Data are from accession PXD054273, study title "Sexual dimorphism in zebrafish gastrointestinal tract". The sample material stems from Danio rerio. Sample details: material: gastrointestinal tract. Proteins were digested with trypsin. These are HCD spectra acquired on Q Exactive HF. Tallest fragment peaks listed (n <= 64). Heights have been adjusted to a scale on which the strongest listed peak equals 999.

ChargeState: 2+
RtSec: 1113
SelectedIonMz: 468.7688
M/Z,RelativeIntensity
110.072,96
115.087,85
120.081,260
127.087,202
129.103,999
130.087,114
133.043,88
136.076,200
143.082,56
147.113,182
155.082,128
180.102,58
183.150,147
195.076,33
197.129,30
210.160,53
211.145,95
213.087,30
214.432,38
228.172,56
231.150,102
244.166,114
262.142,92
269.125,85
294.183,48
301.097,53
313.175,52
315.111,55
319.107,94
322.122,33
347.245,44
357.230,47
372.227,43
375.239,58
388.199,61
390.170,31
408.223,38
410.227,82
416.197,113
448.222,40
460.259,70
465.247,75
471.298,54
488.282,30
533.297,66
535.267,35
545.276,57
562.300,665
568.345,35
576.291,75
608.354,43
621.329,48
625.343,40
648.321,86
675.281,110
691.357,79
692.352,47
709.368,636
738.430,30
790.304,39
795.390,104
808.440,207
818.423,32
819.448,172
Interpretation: KVFPGNFK (confidence 0.99)
Mods: none
Calculated monoisotopic mass: 935.5229 Da
Precursor error: +0.2 ppm
Intensity explained: 57%
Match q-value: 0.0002
Taxon: Danio rerio
Order taken from the database: none
Peak identities:
- 147.113: y1
- 294.183: y2
- 408.223: y3
- 465.247: y4
- 562.300: y5
- 709.368: y6
- 808.440: y7
- 228.172: b2
- 375.239: b3
- 129.103: y1-18
- 130.087: y1-17
- 448.222: y4-17
- 545.276: y5-17
- 210.160: b2-18
- 211.145: b2-17
- 357.230: b3-18
- 625.343: b6-18
- 313.175: b6-18(2+)
- 347.245: a3
- 460.259: precursor-17(2+)
- 269.125: int PGN
- 416.197: int FPGN
- 120.081: Imm-F
Probable second peptide in the scan: GPC[Carbamidomethyl]SALPNHVGAPK, charge 3, m/z 468.91; its peaks: b2 155.082, y2 244.166, b3 315.111, y4 372.227, y6 608.354, y8 819.448